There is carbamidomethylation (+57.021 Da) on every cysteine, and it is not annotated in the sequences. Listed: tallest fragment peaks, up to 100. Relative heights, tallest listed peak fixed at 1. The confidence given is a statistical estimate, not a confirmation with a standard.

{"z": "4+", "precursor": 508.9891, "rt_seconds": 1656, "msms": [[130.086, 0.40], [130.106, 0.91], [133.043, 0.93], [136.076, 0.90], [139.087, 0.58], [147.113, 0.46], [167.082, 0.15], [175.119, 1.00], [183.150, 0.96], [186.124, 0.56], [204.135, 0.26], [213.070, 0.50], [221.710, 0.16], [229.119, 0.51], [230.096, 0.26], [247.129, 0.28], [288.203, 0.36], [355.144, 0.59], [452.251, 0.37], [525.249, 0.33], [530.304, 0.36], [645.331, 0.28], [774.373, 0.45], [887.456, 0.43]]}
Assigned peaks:
y1+: 175.119
y2+: 288.203
y4+: 530.304
y5+: 645.331
y6+: 774.373
y7+: 887.456
b3+: 355.144
b5+: 525.249
a1+: 133.043
a2+: 230.096
Best candidate: CPPIGMESHHIEDNQIR
Posterior probability: 0.99
Other candidates: none close
Modifications: only the fixed ones | Chemical formula: C84H133N27O28S2 | Calculated monoisotopic mass: 2031.9255 Da | Mass error: +0.9 ppm | Intensity explained: 42% | Observed mass: 2031.927 Da | Residues whose order the peaks leave open: C1-P3, I4-G5, M6-H10, N14-Q15

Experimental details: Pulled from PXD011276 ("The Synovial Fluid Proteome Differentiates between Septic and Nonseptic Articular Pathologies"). Taxon: Equus caballus. Sample details: material: synovial fluid; health: osteoarthritis; extract: ProteoMiner low-abundance protein enrichment, on-bead tryptic digest. The digest was prepared with trypsin. Spectra from Q Exactive.